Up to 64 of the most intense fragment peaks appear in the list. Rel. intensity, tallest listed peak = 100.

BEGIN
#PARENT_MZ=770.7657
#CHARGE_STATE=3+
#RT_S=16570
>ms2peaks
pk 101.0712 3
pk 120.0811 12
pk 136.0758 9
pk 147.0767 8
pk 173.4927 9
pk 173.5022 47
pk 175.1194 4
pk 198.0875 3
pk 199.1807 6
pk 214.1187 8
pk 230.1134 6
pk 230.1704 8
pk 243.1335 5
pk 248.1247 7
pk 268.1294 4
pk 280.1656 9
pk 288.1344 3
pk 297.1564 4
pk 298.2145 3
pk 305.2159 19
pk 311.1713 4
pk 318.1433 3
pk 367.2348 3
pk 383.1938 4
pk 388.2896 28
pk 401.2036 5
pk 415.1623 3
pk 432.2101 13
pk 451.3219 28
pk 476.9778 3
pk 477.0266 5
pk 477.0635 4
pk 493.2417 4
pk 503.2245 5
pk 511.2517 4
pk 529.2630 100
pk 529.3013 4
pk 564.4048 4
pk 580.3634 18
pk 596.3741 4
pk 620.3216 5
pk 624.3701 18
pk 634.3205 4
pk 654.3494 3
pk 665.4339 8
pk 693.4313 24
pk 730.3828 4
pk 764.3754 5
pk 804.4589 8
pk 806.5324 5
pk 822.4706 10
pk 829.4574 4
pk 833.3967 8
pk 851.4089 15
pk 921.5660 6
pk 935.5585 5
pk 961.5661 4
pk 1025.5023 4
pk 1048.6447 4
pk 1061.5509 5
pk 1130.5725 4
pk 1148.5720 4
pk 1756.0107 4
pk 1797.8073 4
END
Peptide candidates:
1. [TMTpro]-AQ[Deamidated]DGSSPLSLQDLIEK[TMTpro] (highly likely, 95%)
PTMs: a TMTpro tag on the N-terminus, deamidation on Q2 and a TMTpro tag on K16; Monoisotopic mass: 2309.2612 Da; Mass error: +6.1 ppm; Explained intensity: 21%; Bond coverage: 9 of 15; From protein: Protein transport protein Sec31A (Sec31a, Q3UPL0); Location: 707-722; Protein's organism: Mus musculus; Precursor neutral mass: 2309.275 Da; Residues the ladder does not order: A1-D3, G4-S5, P7-L8, L10-Q11
Annotation: y1 = 451.3219, y2 = 580.3634, y4 = 806.5324, y5 = 921.5660, b3 = 620.3216, b5 = 764.3754, b6 = 851.4089, b8 = 1061.5509, b9 = 1148.5720, b6-H2O = 833.3967, b9-H2O = 1130.5725, immonium Q = 101.0712, cleaved tag = 305.2159

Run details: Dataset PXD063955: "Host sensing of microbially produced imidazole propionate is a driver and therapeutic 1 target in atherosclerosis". The sample analysed here came from Mus musculus. The enzyme used for digestion was trypsin. For these measurements the instrument was Orbitrap Fusion and fragmentation was done by HCD.